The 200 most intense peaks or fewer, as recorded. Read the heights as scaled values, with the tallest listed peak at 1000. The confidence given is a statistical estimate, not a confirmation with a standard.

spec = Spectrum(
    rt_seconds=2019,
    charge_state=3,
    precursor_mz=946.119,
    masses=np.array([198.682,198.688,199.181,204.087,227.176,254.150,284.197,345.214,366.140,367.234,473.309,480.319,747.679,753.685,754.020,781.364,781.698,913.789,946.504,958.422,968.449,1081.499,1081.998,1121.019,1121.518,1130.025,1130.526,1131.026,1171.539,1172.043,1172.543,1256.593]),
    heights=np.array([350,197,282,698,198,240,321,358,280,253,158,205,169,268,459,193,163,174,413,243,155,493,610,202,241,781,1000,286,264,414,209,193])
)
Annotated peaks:
- 345.214: y3
- 473.309: y4
- 968.449: y19++
- 1081.499: y21++
- 1130.025: y22++
- 227.176: b2
- 284.197: b3
- 1121.019: y22-H2O++
- 1171.539: y23-H3PO4++
- 1256.593: y25-H3PO4++
- 480.319: b5-H3PO4
- 199.181: a2
- 1081.998: y21++ M+1
- 1121.518: y22-H2O++ M+1
- 1130.526: y22++ M+1
- 1131.026: y22++ M+2
- 1172.043: y23-H3PO4++ M+1
- 1172.543: y23-H3PO4++ M+2
Putative peptide: LLGLT[Phospho]PPEGGAGDRSEEEASSTEKPTK (prob. 90%)
Mods: phosphorylation on T5
Calculated monoisotopic mass: 2835.3175 Da
Share of listed intensity explained: 61%
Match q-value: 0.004
Taxon: Homo sapiens
Precursor neutral mass: 2835.335 Da
Residues the ladder does not order: L4-T5, P7-E8, G9-E23, P25-K27

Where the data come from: Sample origin: Homo sapiens. Recorded for this sample: strain: U2OS; material: cells; genotype: stable HA-RelA expression; treatment: etoposide; dose: 50 µM; time: 120 min; medium: DMEM with 10% FBS; extract: anti-HA RelA immunoprecipitation, TiO2 phosphopeptide enrichment. Proteolytic enzyme: trypsin. Acquisition: HCD on Q Exactive HF.